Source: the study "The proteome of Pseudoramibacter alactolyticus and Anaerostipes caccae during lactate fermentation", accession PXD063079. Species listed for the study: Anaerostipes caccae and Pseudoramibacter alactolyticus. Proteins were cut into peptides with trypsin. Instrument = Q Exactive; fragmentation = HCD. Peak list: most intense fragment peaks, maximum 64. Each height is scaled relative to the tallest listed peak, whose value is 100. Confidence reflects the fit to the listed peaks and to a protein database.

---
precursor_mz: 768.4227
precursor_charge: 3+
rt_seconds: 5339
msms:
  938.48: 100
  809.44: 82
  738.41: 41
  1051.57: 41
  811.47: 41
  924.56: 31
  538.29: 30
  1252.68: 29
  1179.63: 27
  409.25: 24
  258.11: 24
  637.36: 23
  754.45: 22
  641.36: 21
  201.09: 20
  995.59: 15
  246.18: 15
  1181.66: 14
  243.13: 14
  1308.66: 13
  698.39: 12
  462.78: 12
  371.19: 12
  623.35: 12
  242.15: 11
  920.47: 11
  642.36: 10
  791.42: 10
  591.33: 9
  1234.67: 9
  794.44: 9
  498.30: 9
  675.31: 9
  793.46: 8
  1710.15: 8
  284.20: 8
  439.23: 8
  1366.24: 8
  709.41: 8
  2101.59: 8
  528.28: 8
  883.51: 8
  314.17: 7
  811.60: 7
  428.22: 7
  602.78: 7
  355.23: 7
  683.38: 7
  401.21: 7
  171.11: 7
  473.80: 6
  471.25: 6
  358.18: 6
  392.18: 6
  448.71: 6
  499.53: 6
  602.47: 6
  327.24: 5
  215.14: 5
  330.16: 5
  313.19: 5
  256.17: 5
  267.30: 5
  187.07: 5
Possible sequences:
1. IGIASQALGLAEGALEATVEYVK [0.99]
Calculated monoisotopic mass: 2302.2420 Da; Precursor error: +1.8 ppm; Share of listed intensity explained: 78%; Species: Anaerostipes caccae; Neutral mass: 2302.246 Da
Peak identities: 938.48 y8, 809.44 y7, 738.41 y6, 1051.57 y9, 811.47 b9, 924.56 b10, 538.29 y4, 1252.68 b14, 1179.63 y11, 409.25 y3, 258.11 int(AEG), 637.36 y5, 754.45 b8, 641.36 b7, 201.09 int(AE), 995.59 b11, 246.18 y2, 1181.66 b13, 243.13 int(LE), 1308.66 y12, 371.19 int(GLAE), 623.35 b7-H2O, 242.15 int(GIA), 920.47 y8-H2O, 791.42 y7-H2O, 1234.67 b14-H2O, 794.44 b9-NH3, 793.46 b9-H2O, 284.20 b3, 314.17 int(LAE), 355.23 b4, 171.11 b2, 327.24 a4, 215.14 int(LE-CO), 313.19 int(QAL), 187.07 int(EG)